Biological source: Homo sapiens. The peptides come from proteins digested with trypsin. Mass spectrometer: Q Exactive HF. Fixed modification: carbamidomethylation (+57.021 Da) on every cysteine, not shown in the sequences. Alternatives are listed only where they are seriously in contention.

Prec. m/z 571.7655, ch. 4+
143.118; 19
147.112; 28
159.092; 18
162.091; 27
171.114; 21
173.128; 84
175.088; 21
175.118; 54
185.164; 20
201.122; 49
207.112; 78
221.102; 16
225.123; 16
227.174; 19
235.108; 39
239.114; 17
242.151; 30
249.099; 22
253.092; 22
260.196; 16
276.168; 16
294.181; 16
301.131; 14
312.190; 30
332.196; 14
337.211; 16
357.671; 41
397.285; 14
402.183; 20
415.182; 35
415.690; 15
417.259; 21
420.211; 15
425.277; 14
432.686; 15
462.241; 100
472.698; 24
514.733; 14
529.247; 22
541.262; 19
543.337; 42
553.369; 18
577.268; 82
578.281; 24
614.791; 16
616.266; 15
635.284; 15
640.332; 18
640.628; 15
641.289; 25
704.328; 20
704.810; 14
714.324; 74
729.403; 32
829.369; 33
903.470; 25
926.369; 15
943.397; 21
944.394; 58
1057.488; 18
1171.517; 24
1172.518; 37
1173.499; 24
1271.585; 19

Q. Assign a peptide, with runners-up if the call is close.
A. FSIQHTYHVDINDHDWTR 99%

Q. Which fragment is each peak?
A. 159.092 imm. W; 175.118 y1; 207.112 a2; 235.108 b2; 276.168 y2; 357.671 y5(2+); 415.182 y6(2+); 462.241 y3; 577.268 y4; 614.791 b10(2+); 704.328 y11(2+); 714.324 y5; 829.369 y6; 926.369 y7-NH3; 943.397 y7; 1171.517 y9

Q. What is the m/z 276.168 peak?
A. m/z 276.168, ion y2, the last 2 residues (TR), charge 1+.

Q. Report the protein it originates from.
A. Semenogelin-2 (SEMG2, Q02383), residues 63 to 80.